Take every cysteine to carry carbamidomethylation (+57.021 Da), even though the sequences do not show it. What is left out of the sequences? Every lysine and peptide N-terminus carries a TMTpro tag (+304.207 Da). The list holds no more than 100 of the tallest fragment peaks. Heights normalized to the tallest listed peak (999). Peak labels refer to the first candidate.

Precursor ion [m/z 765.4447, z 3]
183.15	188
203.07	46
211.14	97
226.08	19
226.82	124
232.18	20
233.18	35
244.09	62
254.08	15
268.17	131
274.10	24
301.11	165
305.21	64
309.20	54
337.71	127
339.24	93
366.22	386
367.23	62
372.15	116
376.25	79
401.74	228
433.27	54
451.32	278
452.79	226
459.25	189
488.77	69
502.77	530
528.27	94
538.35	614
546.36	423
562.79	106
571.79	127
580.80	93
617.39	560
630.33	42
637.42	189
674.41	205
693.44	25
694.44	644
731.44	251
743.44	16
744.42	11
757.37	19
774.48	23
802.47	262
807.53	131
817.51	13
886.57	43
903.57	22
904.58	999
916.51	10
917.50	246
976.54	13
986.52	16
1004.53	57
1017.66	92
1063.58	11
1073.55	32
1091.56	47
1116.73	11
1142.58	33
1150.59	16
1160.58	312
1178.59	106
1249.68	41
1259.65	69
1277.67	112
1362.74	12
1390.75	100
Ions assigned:
451.32	y1 +K
538.35	y2 +S
637.42	y3 +V
694.44	y4 +G
807.53	y5 +I
904.58	y6 +P
452.79	y6(2+)
1017.66	y7 +L
1116.73	y8 +V
376.25	b1 +A
433.27	b2 +G
546.36	b3 +I
617.39	b4 +A
674.41	b5 +G
731.44	b6 +G
802.47	b7 +A
917.50	b8 +D
1004.53	b9 +S
1091.56	b10 +S
1178.59	b11 +S
1277.67	b12 +V
1390.75	b13 +L
886.57	y6-H2O
986.52	b9-H2O
1073.55	b10-H2O
1160.58	b11-H2O
1259.65	b12-H2O
774.48	a7
976.54	a9
1150.59	a11
1249.68	a12
183.15	LP-CO internal
203.07	DS internal
211.14	LP internal
244.09	GAD internal
268.17	PIG internal
274.10	ADS internal
301.11	GGAD internal
367.23	PIGV internal
305.21	whole tag
Best match: AGIAGGADSSSVLPIGVSK (confidence 99%)
Bond coverage: 18 of 18
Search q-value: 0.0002
Observed mass: 2293.312 Da
Order not fixed by the main ion series: none

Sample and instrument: enzyme=trypsin. What were the spectra measured on? Orbitrap Fusion Lumos.